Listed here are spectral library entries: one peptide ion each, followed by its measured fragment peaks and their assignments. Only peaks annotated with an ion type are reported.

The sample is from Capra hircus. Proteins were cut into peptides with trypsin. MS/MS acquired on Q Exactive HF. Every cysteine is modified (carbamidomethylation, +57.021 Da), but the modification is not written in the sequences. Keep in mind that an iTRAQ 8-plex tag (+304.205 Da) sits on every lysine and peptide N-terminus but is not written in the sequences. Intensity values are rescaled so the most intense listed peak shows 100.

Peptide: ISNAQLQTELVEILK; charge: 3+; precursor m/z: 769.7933
101.071	19	Q immonium
102.055	12	E immonium
213.086	9	internal TE-H2O
231.098	11	internal TE
242.150	12	internal QL
305.210	13	cleaved tag
418.293	43	b1
451.314	66	y1
505.326	10	b2
564.399	40	y2
619.366	27	b3
677.485	17	y3
690.404	28	b4
806.527	21	y4
818.462	100	b5
931.550	44	b6
1059.606	13	b7
1289.679	12	b9
Confidence: 0.99